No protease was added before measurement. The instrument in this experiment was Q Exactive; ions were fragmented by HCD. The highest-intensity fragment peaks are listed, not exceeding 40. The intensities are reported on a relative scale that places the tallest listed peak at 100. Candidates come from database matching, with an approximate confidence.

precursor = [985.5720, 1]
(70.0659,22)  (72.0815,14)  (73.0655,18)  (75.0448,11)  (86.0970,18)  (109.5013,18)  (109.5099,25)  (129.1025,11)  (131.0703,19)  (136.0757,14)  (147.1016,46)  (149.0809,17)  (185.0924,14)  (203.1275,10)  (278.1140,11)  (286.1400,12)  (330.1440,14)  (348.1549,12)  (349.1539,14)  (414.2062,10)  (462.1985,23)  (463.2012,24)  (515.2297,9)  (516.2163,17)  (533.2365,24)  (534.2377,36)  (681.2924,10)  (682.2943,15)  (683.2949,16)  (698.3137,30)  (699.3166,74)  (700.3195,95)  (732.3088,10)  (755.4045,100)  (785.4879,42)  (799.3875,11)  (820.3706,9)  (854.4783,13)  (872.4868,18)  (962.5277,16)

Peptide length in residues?
It has 9 residues.

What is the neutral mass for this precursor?
The calculation (m/z − 1.00728) × 1 returns 984.565 Da.

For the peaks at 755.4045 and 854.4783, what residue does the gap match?
The match is valine (V): gap 99.0738, residue mass 99.0684.

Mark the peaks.
72.0815 (Imm-V), 86.0970 (Imm-L/I), 414.2062 (b4), 755.4045 (b7), 785.4879 (y7), 854.4783 (b8)

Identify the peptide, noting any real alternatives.
AEGRIIDVI (confident)

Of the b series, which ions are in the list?
b4, b7 and b8.

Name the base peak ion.
The m/z 755.4045 peak is b7, meaning the first 7 residues (AEGRIID), charge 1+.